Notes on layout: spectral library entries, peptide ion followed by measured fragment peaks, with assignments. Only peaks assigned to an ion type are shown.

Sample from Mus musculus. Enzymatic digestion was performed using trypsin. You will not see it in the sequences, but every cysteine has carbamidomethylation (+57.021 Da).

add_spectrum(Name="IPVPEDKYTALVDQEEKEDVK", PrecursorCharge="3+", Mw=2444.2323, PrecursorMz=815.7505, peaks=[
    (1068.518, 999, "y18^2"),
    (211.144, 874, "b2"),
    (246.181, 645, "y2"),
    (169.133, 547, "internal-PV-CO"),
    (712.682, 484, "y18^3"),
    (1119.515, 390, "y9"),
    (310.212, 321, "b3"),
    (183.149, 321, "a2"),
    (197.128, 316, "internal-PV"),
    (147.113, 251, "y1"),
    (129.102, 238, "y1-H2O"),
    (1218.581, 200, "y10"),
    (1100.541, 185, "b19^2"),
    (1004.484, 171, "y8"),
    (1059.514, 165, "y18-H2O^2"),
    (1118.064, 139, "y19^2"),
    (470.225, 128, "internal-PEDK"),
    (130.086, 126, "y1-NH3"),
    (633.289, 122, "internal-PEDKY"),
    (987.468, 106, "y8-NH3"),
    (342.130, 106, "internal-PED"),
    (876.422, 104, "y7"),
    (1503.738, 98, "y13"),
    (618.343, 95, "y5"),
    (721.874, 94, "b13^2 13C"),
    (1331.666, 90, "y11"),
    (778.058, 89, "y20^3"),
    (747.388, 86, "y6"),
    (227.102, 84, "internal-PE"),
    (955.469, 81, "y16^2"),
    (734.333, 75, "internal-PEDKYT"),
    (721.375, 71, "b13^2"),
    (1402.705, 71, "y12"),
    (490.250, 70, "y4"),
    (600.339, 66, "y5-H2O"),
    (1166.571, 66, "y20^2"),
    (369.177, 61, "internal-EEK-H2O"),
    (1666.812, 60, "y14"),
    (228.170, 59, "y2-H2O"),
    (986.465, 56, "y8-H2O"),
    (361.207, 55, "y3"),
    (897.953, 52, "y15^2"),
    (387.187, 49, "internal-EEK"),
    (651.331, 49, "b6"),
    (136.075, 48, "imm Y")
])
Probability correct: 99%